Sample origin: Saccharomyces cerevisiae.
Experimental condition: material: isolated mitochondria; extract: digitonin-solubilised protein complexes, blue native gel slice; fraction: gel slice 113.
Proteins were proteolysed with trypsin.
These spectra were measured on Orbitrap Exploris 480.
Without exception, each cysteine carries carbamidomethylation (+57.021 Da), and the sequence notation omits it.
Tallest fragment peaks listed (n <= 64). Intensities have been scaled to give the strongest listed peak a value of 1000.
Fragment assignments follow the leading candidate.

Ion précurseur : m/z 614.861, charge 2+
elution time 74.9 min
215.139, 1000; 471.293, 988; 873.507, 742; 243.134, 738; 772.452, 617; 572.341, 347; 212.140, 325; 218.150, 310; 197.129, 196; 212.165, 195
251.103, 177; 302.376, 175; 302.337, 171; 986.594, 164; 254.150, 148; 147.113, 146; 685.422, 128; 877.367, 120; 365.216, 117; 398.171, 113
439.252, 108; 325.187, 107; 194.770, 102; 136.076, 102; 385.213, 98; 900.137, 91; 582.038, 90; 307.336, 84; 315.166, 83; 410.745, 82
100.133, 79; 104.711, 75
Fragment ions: 147.113 -> y1, 218.150 -> y2, 471.293 -> y5, 572.341 -> y6, 685.422 -> y7, 772.452 -> y8, 873.507 -> y9, 986.594 -> y10, 243.134 -> b2, 439.252 -> b4-H2O, 215.139 -> a2, 254.150 -> int(PGV), 325.187 -> int(PGVA)
First choice: ELITSLTPGVAK
Chance of being right: 99%
Elemental formula: C55H97N13O18; Calculated monoisotopic mass: 1227.7075 Da; Intensity explained: 69%; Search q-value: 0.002; Source protein: Non-selective voltage-gated ion channel 1 (POR1, P04840); Residues: 97-108; Organism: Saccharomyces cerevisiae; Observed mass: 1227.707 Da; Order not shown by the fragments: E1-L2, P8-V10